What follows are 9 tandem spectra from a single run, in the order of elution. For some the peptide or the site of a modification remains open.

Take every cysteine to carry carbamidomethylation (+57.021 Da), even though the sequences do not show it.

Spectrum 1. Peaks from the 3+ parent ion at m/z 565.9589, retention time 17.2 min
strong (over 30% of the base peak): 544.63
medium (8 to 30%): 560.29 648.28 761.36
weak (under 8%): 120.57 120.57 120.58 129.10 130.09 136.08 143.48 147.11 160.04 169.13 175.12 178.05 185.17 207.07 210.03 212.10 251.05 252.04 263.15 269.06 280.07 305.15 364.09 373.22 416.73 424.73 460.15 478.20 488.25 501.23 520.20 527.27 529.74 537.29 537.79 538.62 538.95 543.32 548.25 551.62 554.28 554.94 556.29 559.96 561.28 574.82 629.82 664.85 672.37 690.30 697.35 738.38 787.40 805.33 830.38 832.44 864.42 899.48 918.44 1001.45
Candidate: unidentified

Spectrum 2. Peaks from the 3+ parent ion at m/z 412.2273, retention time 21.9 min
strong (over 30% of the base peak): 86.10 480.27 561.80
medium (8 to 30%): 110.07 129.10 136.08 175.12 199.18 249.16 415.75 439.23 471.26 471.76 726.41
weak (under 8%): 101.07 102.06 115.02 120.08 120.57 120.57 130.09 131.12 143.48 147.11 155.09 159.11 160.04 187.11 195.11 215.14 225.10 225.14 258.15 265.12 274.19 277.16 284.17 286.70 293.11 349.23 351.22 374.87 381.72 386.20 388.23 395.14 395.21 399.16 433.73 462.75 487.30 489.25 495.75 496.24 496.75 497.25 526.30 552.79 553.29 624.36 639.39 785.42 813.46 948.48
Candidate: not identified

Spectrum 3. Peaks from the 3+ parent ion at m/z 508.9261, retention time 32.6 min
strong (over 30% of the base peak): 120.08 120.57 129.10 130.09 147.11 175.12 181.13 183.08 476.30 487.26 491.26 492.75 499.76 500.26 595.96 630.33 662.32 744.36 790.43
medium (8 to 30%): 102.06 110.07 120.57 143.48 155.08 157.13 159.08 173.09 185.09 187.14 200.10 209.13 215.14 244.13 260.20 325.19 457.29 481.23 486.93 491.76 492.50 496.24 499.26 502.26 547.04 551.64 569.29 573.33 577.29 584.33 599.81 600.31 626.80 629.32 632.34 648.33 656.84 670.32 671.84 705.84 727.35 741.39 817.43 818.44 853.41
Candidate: not identified

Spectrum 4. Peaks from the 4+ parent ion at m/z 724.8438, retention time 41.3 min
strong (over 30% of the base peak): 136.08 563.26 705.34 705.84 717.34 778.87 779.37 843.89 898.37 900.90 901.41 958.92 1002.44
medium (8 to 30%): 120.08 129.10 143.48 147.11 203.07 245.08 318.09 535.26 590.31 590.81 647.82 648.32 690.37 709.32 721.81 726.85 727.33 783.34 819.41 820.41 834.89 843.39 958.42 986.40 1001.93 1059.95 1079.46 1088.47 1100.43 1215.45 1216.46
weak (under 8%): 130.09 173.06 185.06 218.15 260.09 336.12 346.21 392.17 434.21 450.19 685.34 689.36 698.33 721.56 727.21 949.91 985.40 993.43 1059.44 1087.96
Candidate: unidentified
Seems to contain ions of: RYGGEYGDSDDEFDDSFDRQSIQAK, 4+, precursor 725.81. Ions: 147.11 is y1, 218.15 is y2, 346.21 is y3, 434.21 is b4, 563.26 is b5, 783.34 is b7, 898.37 is b8, 985.40 is b9, 1100.43 is b10, 1215.45 is b11

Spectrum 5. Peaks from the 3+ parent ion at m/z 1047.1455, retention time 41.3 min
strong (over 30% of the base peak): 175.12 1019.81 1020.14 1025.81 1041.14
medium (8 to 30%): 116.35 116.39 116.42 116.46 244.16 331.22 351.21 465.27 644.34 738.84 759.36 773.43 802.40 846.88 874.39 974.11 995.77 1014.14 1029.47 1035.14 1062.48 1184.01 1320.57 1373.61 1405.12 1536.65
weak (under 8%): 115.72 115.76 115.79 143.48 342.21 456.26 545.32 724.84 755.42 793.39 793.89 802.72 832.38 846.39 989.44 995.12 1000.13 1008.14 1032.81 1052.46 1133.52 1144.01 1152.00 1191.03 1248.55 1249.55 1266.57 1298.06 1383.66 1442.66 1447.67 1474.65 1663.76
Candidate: RALTSDDDRPYADTDSM(ox)PEVDLDVDRR (90%)
Formula: C127H203N39O52S | Mass error: -0.4 ppm | Intensity explained: 45% | Backbone bonds with an ion: 10 of 26 | Residues whose order the peaks leave open: A2-D6, R9-D13, T14-D15, S16-D21, L22-D23, V24-D25
Fragment matches: 175.12 is y1, 331.22 is y2, 545.32 is y4, 644.34 is b6, 738.84 is b13^2+, 755.42 is y6-18, 759.36 is b7, 773.43 is y6, 832.38 is y14^2+, 846.39 is a8, 846.88 is b15^2+, 874.39 is b8, 995.12 is y26^3+, 1025.81 is precursor-64^3+, 1041.14 is precursor-18^3+, 1133.52 is y19^2+, 1184.01 is b21^2+, 1191.03 is y20^2+, 1248.55 is y21^2+, 1298.06 is b23^2+, 1447.67 is y12, 1474.65 is b26-17^2+, 1663.76 is y14

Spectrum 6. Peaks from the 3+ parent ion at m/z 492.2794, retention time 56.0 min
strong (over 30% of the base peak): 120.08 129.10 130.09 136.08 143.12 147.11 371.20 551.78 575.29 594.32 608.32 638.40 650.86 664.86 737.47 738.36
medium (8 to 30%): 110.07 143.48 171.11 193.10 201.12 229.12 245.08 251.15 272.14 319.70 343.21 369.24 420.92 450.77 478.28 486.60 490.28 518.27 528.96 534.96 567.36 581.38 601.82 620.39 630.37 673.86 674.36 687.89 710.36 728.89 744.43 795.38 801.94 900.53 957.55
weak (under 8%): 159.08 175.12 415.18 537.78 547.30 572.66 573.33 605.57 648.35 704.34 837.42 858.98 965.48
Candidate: none found

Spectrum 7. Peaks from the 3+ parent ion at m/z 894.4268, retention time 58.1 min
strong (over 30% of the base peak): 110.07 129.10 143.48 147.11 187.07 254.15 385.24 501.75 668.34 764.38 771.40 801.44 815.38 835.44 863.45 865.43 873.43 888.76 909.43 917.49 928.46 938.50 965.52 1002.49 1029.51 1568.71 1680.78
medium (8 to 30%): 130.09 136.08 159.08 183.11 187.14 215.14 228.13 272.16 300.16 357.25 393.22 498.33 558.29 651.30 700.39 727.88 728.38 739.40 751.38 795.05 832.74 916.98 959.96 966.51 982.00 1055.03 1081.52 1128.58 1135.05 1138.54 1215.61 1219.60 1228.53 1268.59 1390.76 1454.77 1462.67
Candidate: LSALINSGGNYESCSVTIM(ox)FQM(ox)VK (99%)
Formula: C114H185N29O39S3 | Mass error: +1.5 ppm | Intensity explained: 38% | Backbone bonds with an ion: 12 of 23 | Residues whose order the peaks leave open: L1-A3, N6-E12, S13-C14, F20-Q21, M22-V23
Fragment matches: 129.10 is y1-18, 130.09 is y1-17, 136.08 is imm Y, 147.11 is y1, 183.11 is b2-18, 254.15 is b3-18, 272.16 is b3, 357.25 is a4, 385.24 is b4, 393.22 is y3, 498.33 is b5, 668.34 is y5, 739.40 is b8-17, 751.38 is y6-64, 815.38 is y6, 888.76 is precursor-17^3+, 928.46 is y7, 1029.51 is y8, 1128.58 is y9, 1215.61 is y10, 1219.60 is b12, 1462.67 is y12

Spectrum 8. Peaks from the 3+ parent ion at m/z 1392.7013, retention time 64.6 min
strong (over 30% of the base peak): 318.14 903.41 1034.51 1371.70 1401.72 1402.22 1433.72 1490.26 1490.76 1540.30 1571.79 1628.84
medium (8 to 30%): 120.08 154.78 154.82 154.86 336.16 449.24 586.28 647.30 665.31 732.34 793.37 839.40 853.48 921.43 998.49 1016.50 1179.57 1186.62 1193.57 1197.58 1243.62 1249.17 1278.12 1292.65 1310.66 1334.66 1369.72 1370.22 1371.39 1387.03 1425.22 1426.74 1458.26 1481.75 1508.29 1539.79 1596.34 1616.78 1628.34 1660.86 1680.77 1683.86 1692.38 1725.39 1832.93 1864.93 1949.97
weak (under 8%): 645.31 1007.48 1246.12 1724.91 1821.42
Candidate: STFLSEQQLYLPTLGIENKPHVAFEM(ox)GLLGNSGM(ox)FFK (90%)
Formula: C191H291N45O56S2 | Mass error: +1.7 ppm | Intensity explained: 74% | Backbone bonds with an ion: 15 of 36 | Residues whose order the peaks leave open: S1-F3, S5-E6, P12-T13, G15-K19, P20-V22, A23-L29, G30-N31, G33-K37
Fragment matches: 120.08 is imm F, 318.14 is b3-18, 336.16 is b3, 449.24 is b4, 645.31 is y5, 647.30 is b6-18, 665.31 is b6, 732.34 is y6, 793.37 is b7, 839.40 is y8-64, 903.41 is y8, 921.43 is b8, 1007.48 is y18^2+, 1034.51 is b9, 1179.57 is b10-18, 1197.58 is b10, 1246.12 is y23-64^2+, 1278.12 is y23^2+, 1292.65 is b11-18, 1310.66 is b11, 1334.66 is y24^2+, 1387.03 is precursor-17^3+, 1401.72 is y26-64^2+, 1402.22 is y26-64^2+ M+1, 1425.22 is y26-17^2+, 1433.72 is y26^2+, 1458.26 is y27-64^2+, 1481.75 is y27-17^2+, 1490.26 is y27^2+, 1490.76 is b13-18, 1539.79 is y28-64^2+, 1540.30 is y28-64^2+ M+1, 1571.79 is y28^2+, 1596.34 is y29-64^2+, 1616.78 is y15-64, 1628.34 is y29^2+, 1628.84 is b29-17^2+, 1660.86 is b15-18, 1680.77 is y15, 1683.86 is y30-17^2+, 1949.97 is y18-64

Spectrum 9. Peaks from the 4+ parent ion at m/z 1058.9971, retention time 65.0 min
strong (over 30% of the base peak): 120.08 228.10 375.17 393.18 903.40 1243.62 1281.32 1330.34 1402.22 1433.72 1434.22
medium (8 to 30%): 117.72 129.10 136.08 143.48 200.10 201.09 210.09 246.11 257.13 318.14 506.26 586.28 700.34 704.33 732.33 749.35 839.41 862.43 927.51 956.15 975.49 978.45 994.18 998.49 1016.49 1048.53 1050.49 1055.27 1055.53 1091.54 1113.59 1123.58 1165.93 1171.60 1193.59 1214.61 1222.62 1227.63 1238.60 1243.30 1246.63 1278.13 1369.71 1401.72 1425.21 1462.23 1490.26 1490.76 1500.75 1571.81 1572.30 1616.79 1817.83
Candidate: unidentified

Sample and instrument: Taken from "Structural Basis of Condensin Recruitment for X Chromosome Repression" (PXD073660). Species of origin: Caenorhabditis elegans. Digestion was done with trypsin. Data were collected on Orbitrap Ascend.